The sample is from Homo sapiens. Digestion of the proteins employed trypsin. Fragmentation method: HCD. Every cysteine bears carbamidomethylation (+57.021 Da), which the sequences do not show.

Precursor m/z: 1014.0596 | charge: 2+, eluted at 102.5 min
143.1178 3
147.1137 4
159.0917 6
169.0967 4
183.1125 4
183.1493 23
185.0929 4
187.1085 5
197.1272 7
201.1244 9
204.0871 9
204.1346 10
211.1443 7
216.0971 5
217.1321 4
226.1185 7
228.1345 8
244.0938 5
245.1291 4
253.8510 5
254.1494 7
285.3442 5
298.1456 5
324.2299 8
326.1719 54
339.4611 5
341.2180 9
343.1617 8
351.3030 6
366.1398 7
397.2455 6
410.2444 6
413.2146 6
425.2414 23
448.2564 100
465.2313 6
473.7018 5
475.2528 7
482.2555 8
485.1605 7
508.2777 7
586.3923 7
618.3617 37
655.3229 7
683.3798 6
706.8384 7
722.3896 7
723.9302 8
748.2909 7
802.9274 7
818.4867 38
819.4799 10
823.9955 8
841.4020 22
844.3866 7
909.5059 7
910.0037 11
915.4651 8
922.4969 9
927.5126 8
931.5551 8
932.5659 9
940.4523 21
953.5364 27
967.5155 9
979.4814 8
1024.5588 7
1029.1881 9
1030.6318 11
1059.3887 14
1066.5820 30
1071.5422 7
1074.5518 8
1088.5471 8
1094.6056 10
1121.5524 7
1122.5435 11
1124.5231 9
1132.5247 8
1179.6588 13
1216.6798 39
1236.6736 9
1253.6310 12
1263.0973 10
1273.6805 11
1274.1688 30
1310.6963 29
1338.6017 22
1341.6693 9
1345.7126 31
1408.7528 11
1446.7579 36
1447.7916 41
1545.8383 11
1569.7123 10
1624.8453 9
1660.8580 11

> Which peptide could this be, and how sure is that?
(+43.01)-LPIDVTEGEVISLGLPFGK, 99%

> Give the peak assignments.
y4 448.2564
int PID 326.1719
y12 1216.6798
y8 818.4867
y6 618.3617
y14 1446.7579
y13 1345.7126
y16 1660.8580
y15 1545.8383
y10 1030.6318
y2 204.1346
y9 isotope 932.5659
b4 482.2555
y9 931.5551
y18-17(2+) 927.5126
b9-18 979.4814
int PIDVTE 655.3229
b2 254.1494
y2-17 187.1085
y1 147.1137

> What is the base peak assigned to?
That's y4 at m/z 448.2564, in other words the last 4 residues (PFGK), charge 1+.

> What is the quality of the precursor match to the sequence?
The m/z calculates to 1014.0566, so the error is +3.0 ppm.

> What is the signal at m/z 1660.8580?
The peak at m/z 1660.8580 is assigned to y16, which represents the last 16 residues (DVTEGEVISLGLPFGK), charge 1+.